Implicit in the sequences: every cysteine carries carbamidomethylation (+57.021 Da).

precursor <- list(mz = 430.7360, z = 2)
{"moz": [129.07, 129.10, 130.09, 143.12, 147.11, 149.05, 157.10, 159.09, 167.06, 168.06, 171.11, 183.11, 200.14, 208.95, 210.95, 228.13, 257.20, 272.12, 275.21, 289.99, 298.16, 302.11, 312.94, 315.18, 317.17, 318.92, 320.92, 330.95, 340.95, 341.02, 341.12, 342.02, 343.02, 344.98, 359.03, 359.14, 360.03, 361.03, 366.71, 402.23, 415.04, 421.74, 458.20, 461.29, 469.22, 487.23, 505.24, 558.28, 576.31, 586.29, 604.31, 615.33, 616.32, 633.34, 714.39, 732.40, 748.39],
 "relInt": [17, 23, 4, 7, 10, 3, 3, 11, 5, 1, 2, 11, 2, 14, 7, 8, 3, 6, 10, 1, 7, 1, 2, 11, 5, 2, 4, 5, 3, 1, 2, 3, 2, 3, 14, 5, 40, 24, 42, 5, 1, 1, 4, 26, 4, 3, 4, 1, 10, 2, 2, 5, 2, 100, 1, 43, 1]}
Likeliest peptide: GAVGDWKK (99%)
Modifications: none; Share of listed intensity explained: 68%; Bond coverage: 7 of 7; From protein: Sulfotransferase 1C4 (SULT1C4, O75897); Location: 266-273; Protein's organism: Homo sapiens; Residues whose order the peaks leave open: none
Ion assignments: 129.07 is b2+ | 129.10 is y1-H2O+ | 130.09 is y1-NH3+ | 143.12 is internal AV-CO | 147.11 is y1+ | 157.10 is internal VG | 159.09 is immonium W | 171.11 is internal AV | 200.14 is a3+ | 228.13 is b3+ | 257.20 is y2-H2O+ | 272.12 is internal VGD | 275.21 is y2+ | 302.11 is internal DW | 315.18 is internal WK | 317.17 is y5++ | 359.14 is internal GDW | 366.71 is y6++ | 402.23 is y7++ | 458.20 is internal VGDW | 461.29 is y3+ | 487.23 is internal GDWK | 576.31 is y4+ | 615.33 is y5-H2O+ | 633.34 is y5+ | 714.39 is y6-H2O+ | 732.40 is y6+

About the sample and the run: Material from Homo sapiens was analysed. Digestion was done with trypsin. The data were collected using HCD fragmentation.